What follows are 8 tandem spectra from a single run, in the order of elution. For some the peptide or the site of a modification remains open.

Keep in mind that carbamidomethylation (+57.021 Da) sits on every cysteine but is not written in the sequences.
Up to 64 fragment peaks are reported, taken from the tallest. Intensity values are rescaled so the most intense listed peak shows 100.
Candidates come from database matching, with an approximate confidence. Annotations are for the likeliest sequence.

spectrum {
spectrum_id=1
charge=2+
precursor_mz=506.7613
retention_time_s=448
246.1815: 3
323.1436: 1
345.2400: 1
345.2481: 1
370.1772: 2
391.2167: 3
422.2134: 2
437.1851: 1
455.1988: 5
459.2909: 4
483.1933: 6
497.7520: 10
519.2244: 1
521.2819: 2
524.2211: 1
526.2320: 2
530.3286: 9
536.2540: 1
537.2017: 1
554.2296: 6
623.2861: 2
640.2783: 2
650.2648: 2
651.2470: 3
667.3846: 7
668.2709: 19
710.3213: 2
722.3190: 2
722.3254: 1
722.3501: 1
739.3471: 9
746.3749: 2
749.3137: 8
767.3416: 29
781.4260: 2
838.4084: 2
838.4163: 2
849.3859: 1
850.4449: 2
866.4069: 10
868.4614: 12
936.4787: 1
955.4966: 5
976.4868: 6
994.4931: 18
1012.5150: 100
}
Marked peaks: 246.1815 is y2; 345.2481 is y3; 668.2709 is b6; 767.3416 is b7; 866.4069 is b8; 519.2244 is b5-H2O; 650.2648 is b6-H2O; 651.2470 is b6-NH3; 849.3859 is b8-NH3; 640.2783 is a6; 739.3471 is a7; 838.4163 is a8; 497.7520 is precursor-H2O++; 1012.5150 is precursor
Assignment: [Gln->pyro-Glu]-QVDPNMVVK
Certainty: 0.75
Close rivals: none of these (prob. 0.25)
Measured neutral mass: 1011.508 Da

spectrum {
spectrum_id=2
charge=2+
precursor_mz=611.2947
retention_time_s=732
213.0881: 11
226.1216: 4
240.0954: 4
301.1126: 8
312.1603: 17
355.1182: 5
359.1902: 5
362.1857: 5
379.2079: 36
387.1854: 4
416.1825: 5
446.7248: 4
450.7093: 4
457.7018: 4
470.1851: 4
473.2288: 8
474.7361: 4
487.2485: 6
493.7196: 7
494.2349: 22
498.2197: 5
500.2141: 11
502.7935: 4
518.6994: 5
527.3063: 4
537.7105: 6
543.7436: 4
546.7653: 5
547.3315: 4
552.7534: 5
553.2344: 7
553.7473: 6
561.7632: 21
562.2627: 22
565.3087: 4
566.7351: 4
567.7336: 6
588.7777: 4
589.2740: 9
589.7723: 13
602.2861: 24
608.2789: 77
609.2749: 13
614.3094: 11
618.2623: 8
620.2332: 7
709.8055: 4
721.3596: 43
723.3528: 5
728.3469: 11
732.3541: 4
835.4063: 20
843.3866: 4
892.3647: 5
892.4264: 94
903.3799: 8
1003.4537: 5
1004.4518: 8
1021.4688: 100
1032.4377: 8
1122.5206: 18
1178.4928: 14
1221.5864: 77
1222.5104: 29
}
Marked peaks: 379.2079 is y3; 494.2349 is y4; 608.2789 is y5; 721.3596 is y6; 835.4063 is y7; 892.4264 is y8; 446.7248 is y8++; 1021.4688 is y9; 1122.5206 is y10; 561.7632 is y10++; 387.1854 is b4; 614.3094 is b6; 728.3469 is b7; 843.3866 is b8; 362.1857 is y3-NH3; 1003.4537 is y9-H2O; 1004.4518 is y9-NH3; 552.7534 is y10-H2O++; 312.1603 is b3-H2O; 359.1902 is a4; 602.2861 is precursor-H2O++; 1221.5864 is precursor; 301.1126 is internal EGN; 562.2627 is y10++ M+1
Assignment: VTEGNINDFGR
Certainty: 0.99
Close rivals: none
Elemental formula: C51H80N16O19; Precursor error: -3.0 ppm; Measured neutral mass: 1220.575 Da; Residues whose order the peaks leave open: F9-R11

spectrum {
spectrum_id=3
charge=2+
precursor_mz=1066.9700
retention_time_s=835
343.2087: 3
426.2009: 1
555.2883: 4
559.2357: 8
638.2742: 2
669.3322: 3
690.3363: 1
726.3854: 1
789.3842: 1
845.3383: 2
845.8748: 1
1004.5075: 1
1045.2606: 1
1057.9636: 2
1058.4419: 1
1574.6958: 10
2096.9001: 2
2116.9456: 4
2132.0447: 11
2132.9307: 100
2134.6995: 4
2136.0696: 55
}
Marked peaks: 343.2087 is y3; 555.2883 is y5; 669.3322 is y6; 1574.6958 is y15; 559.2357 is b5; 426.2009 is b4-H2O; 638.2742 is b6-H2O; 1057.9636 is precursor-H2O++; 2132.9307 is precursor
Assignment: ENSLDPM[Oxidation]AGQNSGFNPDPAR
Certainty: 0.60
Close rivals: none of these (prob. 0.40)
Measured neutral mass: 2131.925 Da

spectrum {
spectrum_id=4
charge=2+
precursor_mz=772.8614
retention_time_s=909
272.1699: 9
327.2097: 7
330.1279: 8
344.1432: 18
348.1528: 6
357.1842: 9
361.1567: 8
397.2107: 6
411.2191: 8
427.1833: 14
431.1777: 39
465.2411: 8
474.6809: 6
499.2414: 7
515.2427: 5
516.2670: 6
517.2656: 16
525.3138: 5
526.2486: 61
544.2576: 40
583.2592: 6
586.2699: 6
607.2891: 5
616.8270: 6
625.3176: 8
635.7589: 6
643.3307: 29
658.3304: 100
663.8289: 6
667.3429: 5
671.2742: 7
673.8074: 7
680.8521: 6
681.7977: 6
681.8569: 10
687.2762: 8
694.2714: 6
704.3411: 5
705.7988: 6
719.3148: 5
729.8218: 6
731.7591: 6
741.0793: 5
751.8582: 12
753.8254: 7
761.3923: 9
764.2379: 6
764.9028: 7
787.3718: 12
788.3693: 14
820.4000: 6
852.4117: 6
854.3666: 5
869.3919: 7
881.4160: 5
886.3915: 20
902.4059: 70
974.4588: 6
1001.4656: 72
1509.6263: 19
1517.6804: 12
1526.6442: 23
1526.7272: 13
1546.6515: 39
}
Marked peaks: 272.1699 is y2; 658.3304 is y6; 787.3718 is y7; 902.4059 is y8; 1001.4656 is y9; 431.1777 is b4; 544.2576 is b5; 643.3307 is b6; 526.2486 is b5-H2O; 625.3176 is b6-H2O; 869.3919 is b8-H2O; 516.2670 is a5; 330.1279 is internal VDD; 344.1432 is internal DDI
Assignment: TVDDIVDEPGMTPR
Certainty: 0.90
Close rivals: none
Elemental formula: C64H105N17O25S; Precursor error: -6.8 ppm; Measured neutral mass: 1543.708 Da; Residues whose order the peaks leave open: T1-D4, P9-T12, P13-R14

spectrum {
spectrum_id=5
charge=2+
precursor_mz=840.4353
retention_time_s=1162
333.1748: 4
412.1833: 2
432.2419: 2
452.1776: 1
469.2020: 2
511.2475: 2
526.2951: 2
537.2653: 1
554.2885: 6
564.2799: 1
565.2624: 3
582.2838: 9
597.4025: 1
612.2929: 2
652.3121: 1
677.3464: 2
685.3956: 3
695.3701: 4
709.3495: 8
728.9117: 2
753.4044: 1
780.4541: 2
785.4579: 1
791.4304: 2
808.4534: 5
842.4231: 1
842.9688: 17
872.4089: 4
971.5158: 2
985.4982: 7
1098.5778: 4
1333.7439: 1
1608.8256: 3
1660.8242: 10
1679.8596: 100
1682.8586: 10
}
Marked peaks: 333.1748 is y3; 432.2419 is y4; 709.3495 is y7; 872.4089 is y8; 985.4982 is y9; 1098.5778 is y10; 1608.8256 is y15; 412.1833 is b4; 469.2020 is b5; 582.2838 is b6; 695.3701 is b7; 808.4534 is b8; 971.5158 is b9; 452.1776 is b5-NH3; 564.2799 is b6-H2O; 565.2624 is b6-NH3; 791.4304 is b8-NH3; 554.2885 is a6; 780.4541 is a8; 1679.8596 is precursor; 511.2475 is internal PENGI
Assignment: APENGILLYGGYVADK
Certainty: 0.99
Close rivals: none
Elemental formula: C77H118N18O24; Precursor error: -0.4 ppm; Measured neutral mass: 1678.856 Da; Residues whose order the peaks leave open: P2-N4, G10-Y12, A14-K16

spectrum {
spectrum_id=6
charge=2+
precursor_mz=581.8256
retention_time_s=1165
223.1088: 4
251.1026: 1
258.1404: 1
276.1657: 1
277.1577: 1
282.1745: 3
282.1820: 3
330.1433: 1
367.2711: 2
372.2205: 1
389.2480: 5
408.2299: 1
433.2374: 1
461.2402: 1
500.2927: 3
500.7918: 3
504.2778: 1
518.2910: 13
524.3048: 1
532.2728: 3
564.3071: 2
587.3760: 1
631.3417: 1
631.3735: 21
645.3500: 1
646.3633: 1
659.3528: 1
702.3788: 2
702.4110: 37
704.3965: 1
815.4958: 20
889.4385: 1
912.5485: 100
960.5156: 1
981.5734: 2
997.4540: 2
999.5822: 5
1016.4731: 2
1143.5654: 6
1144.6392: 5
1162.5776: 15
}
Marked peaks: 276.1657 is y2; 389.2480 is y3; 518.2910 is y4; 631.3735 is y5; 702.4110 is y6; 815.4958 is y7; 912.5485 is y8; 999.5822 is y9; 500.2927 is y9++; 251.1026 is b2; 461.2402 is b4; 532.2728 is b5; 645.3500 is b6; 372.2205 is y3-NH3; 981.5734 is y9-H2O; 330.1433 is b3-H2O; 223.1088 is a2; 504.2778 is a5; 282.1820 is internal PLA; 524.3048 is internal PLALE; 500.7918 is y9++ M+1
Assignment: YSPLALELTR
Certainty: 0.99
Close rivals: none
Elemental formula: C53H87N13O16; Precursor error: -2.3 ppm; Measured neutral mass: 1161.637 Da; Residues whose order the peaks leave open: T9-R10

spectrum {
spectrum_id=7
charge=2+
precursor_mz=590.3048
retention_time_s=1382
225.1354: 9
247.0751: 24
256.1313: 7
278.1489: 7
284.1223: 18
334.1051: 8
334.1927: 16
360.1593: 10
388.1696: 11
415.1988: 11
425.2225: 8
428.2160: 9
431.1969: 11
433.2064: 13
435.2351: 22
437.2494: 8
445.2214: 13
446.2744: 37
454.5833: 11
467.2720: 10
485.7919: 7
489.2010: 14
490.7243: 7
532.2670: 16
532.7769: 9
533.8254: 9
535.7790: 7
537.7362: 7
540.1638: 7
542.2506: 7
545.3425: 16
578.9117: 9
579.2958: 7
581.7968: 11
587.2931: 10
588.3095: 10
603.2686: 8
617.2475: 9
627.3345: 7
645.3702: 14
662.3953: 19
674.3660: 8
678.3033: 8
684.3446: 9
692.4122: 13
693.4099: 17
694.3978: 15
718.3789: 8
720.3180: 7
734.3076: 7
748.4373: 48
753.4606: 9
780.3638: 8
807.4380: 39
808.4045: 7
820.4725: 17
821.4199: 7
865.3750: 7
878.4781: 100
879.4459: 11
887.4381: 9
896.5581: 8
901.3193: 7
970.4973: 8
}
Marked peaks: 446.2744 is y3; 545.3425 is y4; 692.4122 is y5; 807.4380 is y6; 878.4781 is y7; 284.1223 is b3-H2O; 581.7968 is precursor-NH3++; 433.2064 is internal VADF
Assignment: DSVADFVLWK
Certainty: 0.99
Close rivals: none
Elemental formula: C56H82N12O16; Precursor error: -1.8 ppm; Measured neutral mass: 1178.595 Da; Residues whose order the peaks leave open: D1-V3, L8-K10
Probably mixed in: DMLASLIPYR, charge 2, m/z 589.81; its peaks: 247.0751 is b2; 360.1593 is b3; 431.1969 is b4; 435.2351 is y3; 748.4373 is y6

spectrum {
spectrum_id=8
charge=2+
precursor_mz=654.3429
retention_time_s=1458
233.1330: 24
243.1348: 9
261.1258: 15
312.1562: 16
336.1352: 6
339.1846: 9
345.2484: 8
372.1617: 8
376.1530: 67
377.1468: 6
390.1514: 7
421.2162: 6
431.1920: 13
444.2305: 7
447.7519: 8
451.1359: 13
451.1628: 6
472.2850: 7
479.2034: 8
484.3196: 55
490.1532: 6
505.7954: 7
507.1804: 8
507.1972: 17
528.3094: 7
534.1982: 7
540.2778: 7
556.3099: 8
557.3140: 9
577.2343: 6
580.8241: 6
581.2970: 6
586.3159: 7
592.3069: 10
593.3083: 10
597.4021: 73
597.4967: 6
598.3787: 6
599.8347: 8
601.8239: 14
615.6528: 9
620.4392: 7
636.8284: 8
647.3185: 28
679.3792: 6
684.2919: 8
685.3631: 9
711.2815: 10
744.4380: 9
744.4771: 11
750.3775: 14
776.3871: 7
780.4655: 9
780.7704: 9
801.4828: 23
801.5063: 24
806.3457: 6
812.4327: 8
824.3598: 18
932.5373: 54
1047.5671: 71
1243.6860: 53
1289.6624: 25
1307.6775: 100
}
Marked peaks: 484.3196 is y4; 597.4021 is y5; 744.4771 is y6; 801.5063 is y7; 932.5373 is y8; 1047.5671 is y9; 580.8241 is y10++; 261.1258 is b2; 376.1530 is b3; 507.1972 is b4; 711.2815 is b6; 824.3598 is b7; 312.1562 is b3-CH4SO; 806.3457 is b7-H2O; 233.1330 is a2; 1307.6775 is precursor; 336.1352 is internal MGF; 451.1628 is internal DMGF
Assignment: M[Oxidation]LDMGFLPIVR
Certainty: 0.99
Close rivals: none
Elemental formula: C59H98N14O15S2; Precursor error: -5.0 ppm; Measured neutral mass: 1306.671 Da; Residues whose order the peaks leave open: P8-R11

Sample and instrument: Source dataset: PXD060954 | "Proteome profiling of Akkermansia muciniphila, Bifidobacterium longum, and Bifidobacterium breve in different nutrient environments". In terms of species, the sample is from Akkermansia muciniphila ATCC BAA-835. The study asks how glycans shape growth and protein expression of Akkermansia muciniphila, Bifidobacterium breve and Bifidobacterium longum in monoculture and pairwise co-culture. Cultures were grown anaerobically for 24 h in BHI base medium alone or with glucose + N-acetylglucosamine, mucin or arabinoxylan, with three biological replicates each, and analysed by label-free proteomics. Recorded for this sample: strain: ATCC BAA-835; treatment: monoculture; medium: BHI base medium; material: cell pellet; time: 24 h. Cleaved with trypsin. The experiment used timsTOF Pro as its mass spectrometer.